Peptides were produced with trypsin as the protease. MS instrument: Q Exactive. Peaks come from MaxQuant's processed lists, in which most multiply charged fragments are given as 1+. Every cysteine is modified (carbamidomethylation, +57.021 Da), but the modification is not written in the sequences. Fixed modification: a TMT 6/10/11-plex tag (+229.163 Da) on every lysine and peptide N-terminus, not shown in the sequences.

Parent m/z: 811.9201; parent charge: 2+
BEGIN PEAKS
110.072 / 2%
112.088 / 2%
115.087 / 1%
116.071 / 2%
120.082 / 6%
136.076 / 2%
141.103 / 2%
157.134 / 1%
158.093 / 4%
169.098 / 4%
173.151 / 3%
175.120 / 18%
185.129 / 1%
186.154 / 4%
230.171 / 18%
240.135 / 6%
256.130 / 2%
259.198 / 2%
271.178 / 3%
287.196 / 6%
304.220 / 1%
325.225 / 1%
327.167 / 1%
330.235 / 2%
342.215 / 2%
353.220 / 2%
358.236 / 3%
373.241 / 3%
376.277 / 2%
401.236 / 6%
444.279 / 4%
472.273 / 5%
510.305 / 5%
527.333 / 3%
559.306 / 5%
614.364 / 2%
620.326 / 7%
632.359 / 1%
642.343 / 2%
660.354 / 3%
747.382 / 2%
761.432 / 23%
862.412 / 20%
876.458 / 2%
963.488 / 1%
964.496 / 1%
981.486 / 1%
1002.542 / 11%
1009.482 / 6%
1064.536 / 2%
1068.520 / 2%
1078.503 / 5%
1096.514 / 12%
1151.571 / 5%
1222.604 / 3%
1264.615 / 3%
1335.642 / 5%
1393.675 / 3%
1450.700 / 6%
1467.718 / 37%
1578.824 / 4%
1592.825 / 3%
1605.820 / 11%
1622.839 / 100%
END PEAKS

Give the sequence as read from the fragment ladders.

The precursor appears at m/z 811.9201 with charge 2+; its neutral mass is 1621.826 Da.

The y ions, taken from the C-terminus, build up from water plus a proton (19.018):
y1 175.120: +156.102 = R
y? 527.333: +352.213 = residues left unassigned
y? 614.364: +87.031 = S
y? 761.432: +147.068 = F
y? 876.458: +115.026 = D
y? 963.488: +87.030 = S
y? 1064.536: +101.048 = T
y? 1151.571: +87.035 = S
y? 1222.604: +71.033 = A
The gap from the last y ion to the whole peptide (MH+) is 400.23, which corresponds to a gap, perhaps G + N, after taking off the terminal +229.16

The b series is read from the N-terminus and starts from a proton (1.007):
b1 287.196: +286.189 = G with the terminal +229.16
b2 401.236: +114.040 = N
b3 472.273: +71.037 = A
b4 559.306: +87.033 = S
b5 660.354: +101.048 = T
b6 747.382: +87.028 = S
b7 862.412: +115.030 = D
b8 1009.482: +147.070 = F
b9 1096.514: +87.032 = S
b11 1264.615: +168.101 = a gap, perhaps A + P
b12 1335.642: +71.027 = A
What remains between the final b ion and the whole peptide (MH+, less water)? 269.18 = a gap, perhaps L/I + R

The complement of y 175.120 lies 113.08 from b 1335.642: L/I

Partial sequence: GNASTSDFS[168.101 Da]ALR. I and L are not distinguished.

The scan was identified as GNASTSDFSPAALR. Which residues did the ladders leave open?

168.101 Da is PA, whose residues add up to 168.090.
The whole peptide comes to 1621.826 Da, against 1621.826 measured.

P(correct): 99%
Labelled peaks: y1 = 175.120, y5 = 527.333, y6 = 614.364, y7 = 761.432, y8 = 876.458, y9 = 963.488, y10 = 1064.536, y11 = 1151.571, y12 = 1222.604, b1 = 287.196, b2 = 401.236, b3 = 472.273, b4 = 559.306, b5 = 660.354, b6 = 747.382, b7 = 862.412, b8 = 1009.482, b9 = 1096.514, b11 = 1264.615, b12 = 1335.642, y1-NH3 = 158.093, y2-NH3 = 271.178, y3-NH3 = 342.215, y5-NH3 = 510.305, b5-H2O = 642.343, b9-H2O = 1078.503, a1 = 259.198, a2 = 373.241, a3 = 444.279, a5 = 632.359, a8 = 981.486, a9 = 1068.520, p = 1622.839, int(PAA) = 240.135, int(SPA) = 256.130, int(SPAA) = 327.167, int(PAAL) = 353.220, immonium R-NH3 = 112.088, immonium F = 120.082, tag ion = 230.171, y9+i = 964.496